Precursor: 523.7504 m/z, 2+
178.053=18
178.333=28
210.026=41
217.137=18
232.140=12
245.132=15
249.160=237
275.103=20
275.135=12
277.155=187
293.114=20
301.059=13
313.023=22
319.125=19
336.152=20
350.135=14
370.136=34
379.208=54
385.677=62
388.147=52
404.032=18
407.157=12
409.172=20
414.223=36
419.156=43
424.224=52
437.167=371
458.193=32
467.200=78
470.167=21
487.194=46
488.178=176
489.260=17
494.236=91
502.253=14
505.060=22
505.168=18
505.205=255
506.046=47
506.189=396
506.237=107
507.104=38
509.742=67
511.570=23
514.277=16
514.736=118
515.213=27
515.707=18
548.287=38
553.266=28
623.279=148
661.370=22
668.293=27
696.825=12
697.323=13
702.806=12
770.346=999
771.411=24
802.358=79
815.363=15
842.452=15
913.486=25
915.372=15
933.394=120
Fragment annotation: 232.140 y2 | 379.208 y3 | 494.236 y4 | 623.279 y5 | 770.346 y6 | 385.677 y6^2 | 277.155 b2 | 424.224 b3 | 553.266 b4 | 668.293 b5 | 815.363 b6 | 249.160 a2
Possible identities:
1. LYFEDFGR [0.99]
Elemental formula: C50H67N11O14
Calculated mass: 1045.4869 Da
Precursor error: -0.6 ppm
Backbone bonds with an ion: 5 of 7
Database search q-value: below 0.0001
Measured neutral mass: 1045.486 Da
Stretches of unproven order: L1-Y2, G7-R8

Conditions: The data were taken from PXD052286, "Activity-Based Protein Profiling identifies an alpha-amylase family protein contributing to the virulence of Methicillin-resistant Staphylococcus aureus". The sample was obtained from Staphylococcus aureus. Protease used: trypsin. The peptide ions were fragmented by CID; the mass spectrometer was LTQ Orbitrap.